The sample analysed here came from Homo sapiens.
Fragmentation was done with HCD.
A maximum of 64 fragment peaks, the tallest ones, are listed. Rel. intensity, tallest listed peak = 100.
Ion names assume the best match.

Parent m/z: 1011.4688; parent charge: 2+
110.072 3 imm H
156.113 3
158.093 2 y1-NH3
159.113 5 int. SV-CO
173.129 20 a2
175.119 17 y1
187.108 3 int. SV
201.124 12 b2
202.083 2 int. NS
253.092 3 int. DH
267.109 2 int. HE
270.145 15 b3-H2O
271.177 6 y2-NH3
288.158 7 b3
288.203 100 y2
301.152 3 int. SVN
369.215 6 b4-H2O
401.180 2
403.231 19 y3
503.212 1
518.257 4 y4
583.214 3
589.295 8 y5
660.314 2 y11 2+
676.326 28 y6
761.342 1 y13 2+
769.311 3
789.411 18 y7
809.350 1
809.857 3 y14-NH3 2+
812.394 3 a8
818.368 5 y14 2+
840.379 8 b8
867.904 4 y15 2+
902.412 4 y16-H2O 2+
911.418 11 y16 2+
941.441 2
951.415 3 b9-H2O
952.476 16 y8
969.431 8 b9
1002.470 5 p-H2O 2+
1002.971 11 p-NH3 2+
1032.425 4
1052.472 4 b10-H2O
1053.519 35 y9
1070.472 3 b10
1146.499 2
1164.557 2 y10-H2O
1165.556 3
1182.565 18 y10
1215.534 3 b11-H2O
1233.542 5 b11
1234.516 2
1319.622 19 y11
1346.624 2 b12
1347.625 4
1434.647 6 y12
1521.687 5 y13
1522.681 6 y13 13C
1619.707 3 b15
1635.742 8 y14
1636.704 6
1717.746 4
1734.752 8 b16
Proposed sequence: SISVNSDHETYLSADDLR 99%
Elemental formula: C84H132N24O34
Calculated mass: 2020.9338 Da
Precursor mass error: -5.3 ppm
Share of listed intensity explained: 93%
Backbone bonds with an ion: 16 of 17
Protein: Serine/threonine-protein phosphatase 2A 55 kDa regulatory subunit B delta isoform (PPP2R2D, Q66LE6)
Measured neutral mass: 2020.923 Da
Order taken from the database: S1-I2